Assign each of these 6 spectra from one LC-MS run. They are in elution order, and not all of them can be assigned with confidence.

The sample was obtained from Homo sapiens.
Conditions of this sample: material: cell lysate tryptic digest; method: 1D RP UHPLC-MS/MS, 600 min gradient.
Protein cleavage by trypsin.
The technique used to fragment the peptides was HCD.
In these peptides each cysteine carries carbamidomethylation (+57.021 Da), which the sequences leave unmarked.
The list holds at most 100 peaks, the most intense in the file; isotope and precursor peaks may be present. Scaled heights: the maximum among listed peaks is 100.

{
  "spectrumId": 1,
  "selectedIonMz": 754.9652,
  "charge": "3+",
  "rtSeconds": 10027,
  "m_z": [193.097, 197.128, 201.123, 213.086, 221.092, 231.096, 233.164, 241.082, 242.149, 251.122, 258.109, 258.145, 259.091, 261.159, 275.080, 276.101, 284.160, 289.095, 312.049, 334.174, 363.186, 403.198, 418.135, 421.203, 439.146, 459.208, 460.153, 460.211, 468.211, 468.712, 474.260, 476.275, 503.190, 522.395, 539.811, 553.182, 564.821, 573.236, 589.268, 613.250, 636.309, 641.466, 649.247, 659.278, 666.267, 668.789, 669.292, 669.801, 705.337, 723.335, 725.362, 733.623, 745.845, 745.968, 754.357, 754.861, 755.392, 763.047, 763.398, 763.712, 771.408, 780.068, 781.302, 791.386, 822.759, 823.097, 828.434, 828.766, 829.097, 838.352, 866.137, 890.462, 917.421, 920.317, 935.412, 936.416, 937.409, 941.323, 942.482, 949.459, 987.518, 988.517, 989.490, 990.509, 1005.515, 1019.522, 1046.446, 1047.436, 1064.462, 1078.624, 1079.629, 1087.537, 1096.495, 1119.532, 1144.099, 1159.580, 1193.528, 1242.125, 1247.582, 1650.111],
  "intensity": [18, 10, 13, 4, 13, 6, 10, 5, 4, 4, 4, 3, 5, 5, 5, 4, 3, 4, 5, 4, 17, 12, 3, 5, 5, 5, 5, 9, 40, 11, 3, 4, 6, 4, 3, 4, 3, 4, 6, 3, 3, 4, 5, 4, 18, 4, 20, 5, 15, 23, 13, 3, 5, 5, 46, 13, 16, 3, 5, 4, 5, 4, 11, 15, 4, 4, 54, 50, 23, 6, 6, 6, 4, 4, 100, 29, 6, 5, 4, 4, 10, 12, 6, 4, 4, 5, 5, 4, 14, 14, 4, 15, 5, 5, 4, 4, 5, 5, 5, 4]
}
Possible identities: {"FMCNLDCQEEPDSCISEK selected as M+1": 0.75, "FMCNLDCQ(deam)EEPDSCISEK": 0.15}
Either deamidation, or the instrument picked a heavier isotope.
Peak annotations, assuming the first:
251.12 → a2
258.15 → y2-18
363.19 → y3
418.14 → internal-CQE
439.15 → b3
459.21 → y8-18^2
468.21 → y8^2
468.71 → y8^2 13C
476.28 → y4
503.19 → internal-CNLD
553.18 → b4
573.24 → internal-PDSCI
636.31 → y5
649.25 → b5-17
666.27 → b5
705.34 → y6-18
723.34 → y6
781.30 → b6
838.35 → y7
917.42 → y8-18
935.41 → y8
936.42 → y8 13C
941.32 → b7
1046.45 → y9-18
1047.44 → y9-17
1064.46 → y9

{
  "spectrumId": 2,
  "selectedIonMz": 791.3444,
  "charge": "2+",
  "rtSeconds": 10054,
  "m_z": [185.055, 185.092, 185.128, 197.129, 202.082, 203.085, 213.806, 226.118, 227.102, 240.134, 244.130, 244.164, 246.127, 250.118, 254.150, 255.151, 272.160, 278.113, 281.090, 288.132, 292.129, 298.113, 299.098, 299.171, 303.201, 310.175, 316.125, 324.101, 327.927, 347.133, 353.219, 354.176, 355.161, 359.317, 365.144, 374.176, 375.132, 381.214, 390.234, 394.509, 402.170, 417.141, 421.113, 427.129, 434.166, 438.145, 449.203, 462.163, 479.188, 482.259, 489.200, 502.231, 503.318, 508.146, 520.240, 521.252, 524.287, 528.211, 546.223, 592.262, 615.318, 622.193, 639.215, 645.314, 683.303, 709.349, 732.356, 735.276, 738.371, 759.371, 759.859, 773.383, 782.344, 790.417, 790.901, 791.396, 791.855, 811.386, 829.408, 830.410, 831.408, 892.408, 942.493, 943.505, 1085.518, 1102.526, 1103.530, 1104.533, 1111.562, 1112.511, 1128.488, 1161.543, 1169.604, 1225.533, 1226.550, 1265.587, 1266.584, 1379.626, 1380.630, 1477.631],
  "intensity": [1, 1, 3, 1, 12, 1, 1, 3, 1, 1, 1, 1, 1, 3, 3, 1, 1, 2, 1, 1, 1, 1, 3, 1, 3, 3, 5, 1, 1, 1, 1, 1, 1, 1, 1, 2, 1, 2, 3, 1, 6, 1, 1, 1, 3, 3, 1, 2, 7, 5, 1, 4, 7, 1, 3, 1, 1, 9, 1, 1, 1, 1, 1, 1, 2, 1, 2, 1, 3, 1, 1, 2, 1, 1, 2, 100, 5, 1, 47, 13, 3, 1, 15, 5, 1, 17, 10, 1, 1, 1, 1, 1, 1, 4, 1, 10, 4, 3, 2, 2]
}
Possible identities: {"NSNYCLPSYTAYK selected as M+1": 0.90}
Peak annotations:
185.06 → b2-17
185.09 → internal-PS
202.08 → b2
203.09 → b2 13C
250.12 → internal-NY-28
278.11 → internal-NY
288.13 → a3
298.11 → b3-18
299.10 → b3-17
310.18 → y2
316.13 → b3
324.10 → internal-YC
347.13 → internal-SNY-18
365.14 → internal-SNY
381.21 → y3
438.15 → internal-NYC
449.20 → internal-PSYT
462.16 → b4-17
479.19 → b4
482.26 → y4
520.24 → internal-PSYTA
622.19 → b5-17
639.22 → b5
683.30 → internal-PSYTAY
732.36 → y6
735.28 → b6-17
782.34 → p-17^2
829.41 → y7
830.41 → y7 13C
831.41 → y7 13C2
942.49 → y8
1102.53 → y9
1103.53 → y9 13C
1104.53 → y9 13C2
1265.59 → y10
1266.58 → y10 13C
1379.63 → y11
1380.63 → y11 13C

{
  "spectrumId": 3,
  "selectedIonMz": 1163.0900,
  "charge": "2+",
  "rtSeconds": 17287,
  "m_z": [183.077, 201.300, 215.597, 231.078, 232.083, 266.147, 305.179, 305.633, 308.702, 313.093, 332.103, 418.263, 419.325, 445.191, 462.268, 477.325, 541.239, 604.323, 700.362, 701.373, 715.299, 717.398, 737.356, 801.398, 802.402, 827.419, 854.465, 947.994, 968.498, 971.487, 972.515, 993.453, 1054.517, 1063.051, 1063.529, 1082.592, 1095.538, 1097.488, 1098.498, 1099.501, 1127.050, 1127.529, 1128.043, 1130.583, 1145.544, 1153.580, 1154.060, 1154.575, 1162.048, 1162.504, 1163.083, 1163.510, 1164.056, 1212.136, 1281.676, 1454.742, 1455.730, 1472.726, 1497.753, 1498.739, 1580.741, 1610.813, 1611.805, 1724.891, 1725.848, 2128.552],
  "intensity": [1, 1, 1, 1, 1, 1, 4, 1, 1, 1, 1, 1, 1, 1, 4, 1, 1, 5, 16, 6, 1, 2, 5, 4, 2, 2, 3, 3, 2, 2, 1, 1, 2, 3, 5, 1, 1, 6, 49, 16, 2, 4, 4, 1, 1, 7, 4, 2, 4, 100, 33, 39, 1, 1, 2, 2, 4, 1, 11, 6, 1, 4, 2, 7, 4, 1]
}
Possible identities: {"AQTEGINISEEALNHLGEIGTK selected as M+1": 0.90}
Peak annotations:
183.08 → b2-17
305.18 → y3
418.26 → y4
604.32 → y6
717.40 → y7
827.42 → b8
854.47 → y8
947.99 → y18^2
968.50 → y9
1054.52 → y20-17^2
1063.05 → y20^2
1127.05 → y21^2
1153.58 → p-18^2
1154.06 → p-17^2
1281.68 → y12
1497.75 → y14
1610.81 → y15
1611.81 → y15 13C
1724.89 → y16

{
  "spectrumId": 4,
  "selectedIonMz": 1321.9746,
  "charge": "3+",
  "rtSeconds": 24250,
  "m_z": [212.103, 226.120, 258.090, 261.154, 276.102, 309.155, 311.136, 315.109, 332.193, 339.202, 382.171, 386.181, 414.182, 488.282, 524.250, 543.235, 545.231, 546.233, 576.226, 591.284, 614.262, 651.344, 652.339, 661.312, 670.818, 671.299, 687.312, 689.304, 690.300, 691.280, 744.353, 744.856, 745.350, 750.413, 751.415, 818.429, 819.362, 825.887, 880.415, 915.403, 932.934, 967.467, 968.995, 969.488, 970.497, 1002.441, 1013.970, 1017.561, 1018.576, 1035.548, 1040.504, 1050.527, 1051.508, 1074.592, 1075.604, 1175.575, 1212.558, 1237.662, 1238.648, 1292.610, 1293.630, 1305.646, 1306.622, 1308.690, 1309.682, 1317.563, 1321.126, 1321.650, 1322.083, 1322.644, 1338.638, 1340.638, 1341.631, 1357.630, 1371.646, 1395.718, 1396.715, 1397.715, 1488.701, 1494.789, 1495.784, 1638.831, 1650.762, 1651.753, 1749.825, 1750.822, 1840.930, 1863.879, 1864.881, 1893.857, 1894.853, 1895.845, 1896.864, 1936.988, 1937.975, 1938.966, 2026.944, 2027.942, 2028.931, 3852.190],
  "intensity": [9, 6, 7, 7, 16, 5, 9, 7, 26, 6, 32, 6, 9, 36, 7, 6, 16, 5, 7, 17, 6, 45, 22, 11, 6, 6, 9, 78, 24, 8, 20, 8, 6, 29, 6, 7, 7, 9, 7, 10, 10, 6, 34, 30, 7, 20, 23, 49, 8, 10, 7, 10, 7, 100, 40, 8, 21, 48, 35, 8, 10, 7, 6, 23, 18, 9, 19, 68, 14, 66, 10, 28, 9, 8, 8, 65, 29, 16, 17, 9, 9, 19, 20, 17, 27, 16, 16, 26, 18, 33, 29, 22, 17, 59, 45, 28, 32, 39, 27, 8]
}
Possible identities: {"YMGSHIPESPLQFYVNYPNSGSVSAYGPGLVYGVANK selected as M+1": 0.90}
Peak annotations:
212.10 → internal-PN
258.09 → internal-MGS-18
261.15 → y2
276.10 → internal-MGS
311.14 → internal-FY
332.19 → y3
339.20 → internal-PLQ
488.28 → y5
524.25 → internal-FYVN
576.23 → b5
651.34 → y6
661.31 → a6
670.82 → b12^2
671.30 → b6-18
689.30 → b6
744.35 → b13^2
744.86 → b13^2 13C
750.41 → y7
751.42 → y7 13C
825.89 → b14^2
915.40 → b8
969.00 → y20^2
969.49 → y20^2 13C
1002.44 → b9
1013.97 → b17^2
1017.56 → y10
1050.53 → y21^2
1074.59 → y11
1075.60 → y11 13C
1212.56 → b11
1237.66 → y12
1308.69 → y13
1309.68 → y13 13C
1340.64 → b12
1341.63 → b12 13C
1395.72 → y14
1396.72 → y14 13C
1397.72 → y14 13C2
1494.79 → y15
1495.78 → y15 13C
1638.83 → y17
1650.76 → b14
1651.75 → b14 13C
1749.83 → b15
1750.82 → b15 13C
1863.88 → b16
1864.88 → b16 13C
1936.99 → y20
2026.94 → b17
2027.94 → b17 13C
2028.93 → b17 13C2

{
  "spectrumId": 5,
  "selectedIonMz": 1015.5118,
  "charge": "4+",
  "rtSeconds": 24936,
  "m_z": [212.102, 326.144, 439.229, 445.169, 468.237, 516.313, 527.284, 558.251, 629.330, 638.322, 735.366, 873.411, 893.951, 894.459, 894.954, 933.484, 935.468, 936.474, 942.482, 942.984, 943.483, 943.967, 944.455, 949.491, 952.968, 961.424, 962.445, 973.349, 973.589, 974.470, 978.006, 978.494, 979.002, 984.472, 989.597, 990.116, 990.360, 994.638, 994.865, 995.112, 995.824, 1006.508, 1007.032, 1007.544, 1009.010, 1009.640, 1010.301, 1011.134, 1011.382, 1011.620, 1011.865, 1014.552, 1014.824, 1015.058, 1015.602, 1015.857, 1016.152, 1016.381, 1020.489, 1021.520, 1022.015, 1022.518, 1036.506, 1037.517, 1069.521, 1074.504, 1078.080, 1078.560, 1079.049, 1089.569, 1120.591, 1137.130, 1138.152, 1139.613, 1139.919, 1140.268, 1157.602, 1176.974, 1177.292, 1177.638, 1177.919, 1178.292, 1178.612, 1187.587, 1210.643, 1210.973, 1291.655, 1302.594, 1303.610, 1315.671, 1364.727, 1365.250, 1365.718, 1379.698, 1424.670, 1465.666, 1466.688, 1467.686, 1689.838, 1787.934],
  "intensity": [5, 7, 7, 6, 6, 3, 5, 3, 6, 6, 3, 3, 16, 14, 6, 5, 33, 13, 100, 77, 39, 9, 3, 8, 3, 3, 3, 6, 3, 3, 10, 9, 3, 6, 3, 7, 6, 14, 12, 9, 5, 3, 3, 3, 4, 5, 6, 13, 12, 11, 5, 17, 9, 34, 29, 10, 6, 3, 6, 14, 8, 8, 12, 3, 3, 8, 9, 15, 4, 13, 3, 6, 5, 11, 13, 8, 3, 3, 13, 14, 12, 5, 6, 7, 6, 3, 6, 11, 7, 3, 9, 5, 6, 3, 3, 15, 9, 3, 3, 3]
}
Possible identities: {"GGHTSVVCYLLDYPNNLLSAPPPDVTQLTPPSHDLNR selected as M+1": 0.80}
Peak annotations:
326.14 → internal-HTS
439.23 → internal-PNNL
468.24 → y8^2
638.32 → b7
893.95 → y16^2
894.46 → y16^2 13C
894.95 → y16^2 13C2
933.48 → y17-18^2
935.47 → y8
936.47 → y8 13C
942.48 → y17^2
942.98 → y17^2 13C
943.48 → y17^2 13C2
961.42 → b9
978.01 → y18^2
1009.01 → b18^2
1021.52 → y19^2
1022.02 → y19^2 13C
1022.52 → y19^2 13C2
1036.51 → y9
1037.52 → y9 13C
1074.50 → b10
1078.08 → y20^2
1187.59 → b11
1302.59 → b12
1465.67 → b13
1689.84 → y15

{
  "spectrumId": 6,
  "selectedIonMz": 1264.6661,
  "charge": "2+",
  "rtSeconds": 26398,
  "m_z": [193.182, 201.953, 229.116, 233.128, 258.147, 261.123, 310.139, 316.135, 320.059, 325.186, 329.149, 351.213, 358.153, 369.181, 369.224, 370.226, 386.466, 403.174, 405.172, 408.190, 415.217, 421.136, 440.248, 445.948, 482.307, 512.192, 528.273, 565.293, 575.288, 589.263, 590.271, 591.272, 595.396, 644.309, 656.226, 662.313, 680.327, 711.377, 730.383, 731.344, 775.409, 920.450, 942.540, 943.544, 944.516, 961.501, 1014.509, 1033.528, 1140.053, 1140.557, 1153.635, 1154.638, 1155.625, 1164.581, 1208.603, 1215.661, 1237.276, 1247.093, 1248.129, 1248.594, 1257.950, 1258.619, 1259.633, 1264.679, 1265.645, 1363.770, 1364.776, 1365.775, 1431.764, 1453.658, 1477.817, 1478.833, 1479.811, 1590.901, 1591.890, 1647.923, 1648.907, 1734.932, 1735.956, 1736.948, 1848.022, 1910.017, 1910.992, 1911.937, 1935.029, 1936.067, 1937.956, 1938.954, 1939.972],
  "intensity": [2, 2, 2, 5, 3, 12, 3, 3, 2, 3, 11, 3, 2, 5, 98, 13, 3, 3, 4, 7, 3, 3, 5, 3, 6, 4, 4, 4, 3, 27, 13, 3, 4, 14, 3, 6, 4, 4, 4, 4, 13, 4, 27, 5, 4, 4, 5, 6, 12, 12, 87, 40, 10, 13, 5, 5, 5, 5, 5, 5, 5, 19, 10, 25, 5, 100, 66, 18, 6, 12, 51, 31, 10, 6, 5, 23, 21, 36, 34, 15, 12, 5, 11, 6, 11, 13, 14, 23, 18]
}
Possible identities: {"FSTSGLSISGLNPLPNPSYLLPPR selected as M+1": 0.90}
Peak annotations:
325.19 → internal-LNP
351.21 → y3-18
369.22 → y3
370.23 → y3 13C
405.17 → b4-18
482.31 → y4
575.29 → b6-18
595.40 → y5
662.31 → b7-18
680.33 → b7
942.54 → y8
943.54 → y8 13C
1153.64 → y10
1154.64 → y10 13C
1164.58 → b12
1363.77 → y12
1364.78 → y12 13C
1365.78 → y12 13C2
1477.82 → y13
1478.83 → y13 13C
1590.90 → y14
1647.92 → y15
1734.93 → y16
1848.02 → y17